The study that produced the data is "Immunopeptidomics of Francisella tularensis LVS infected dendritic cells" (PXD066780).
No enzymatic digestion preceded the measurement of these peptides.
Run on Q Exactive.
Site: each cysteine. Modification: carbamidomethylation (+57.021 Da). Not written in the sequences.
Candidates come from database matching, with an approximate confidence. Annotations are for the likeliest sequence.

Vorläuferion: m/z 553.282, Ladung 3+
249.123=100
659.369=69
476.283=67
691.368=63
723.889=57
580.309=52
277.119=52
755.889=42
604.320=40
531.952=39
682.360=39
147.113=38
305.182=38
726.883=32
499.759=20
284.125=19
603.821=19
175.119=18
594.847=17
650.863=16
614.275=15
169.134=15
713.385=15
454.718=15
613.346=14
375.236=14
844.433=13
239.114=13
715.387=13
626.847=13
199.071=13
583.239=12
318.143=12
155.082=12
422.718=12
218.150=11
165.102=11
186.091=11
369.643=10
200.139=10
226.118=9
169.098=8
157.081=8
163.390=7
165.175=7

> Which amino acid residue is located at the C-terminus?
Residue: lysine (K).

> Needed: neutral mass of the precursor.
M = (m/z − 1.00728) × 3 = 1656.824 Da.

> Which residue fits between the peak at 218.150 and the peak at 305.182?
Measured gap 87.032 versus residue mass 87.032: a match to serine (S).

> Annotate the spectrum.
249.12,a2
659.37,y12-CH4SO 2+
691.37,y12 2+
723.89,y13-CH4SO 2+
580.31,y5
277.12,b2
755.89,y13 2+
531.95,precursor-CH4SO 3+
682.36,y12-H2O 2+
147.11,y1
305.18,y3
594.85,y11-CH4SO 2+
454.72,b7 2+
844.43,b7-CH4SO
626.85,y11 2+
218.15,y2
200.14,y2-H2O

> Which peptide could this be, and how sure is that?
- FEEM[Oxidation]RKAGIFQSAK	0.99

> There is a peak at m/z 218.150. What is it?
m/z 218.150 = y2; the last 2 residues (AK), charge 1+.

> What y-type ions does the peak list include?
y1, y2, y3, y5, y11, y12 and y13.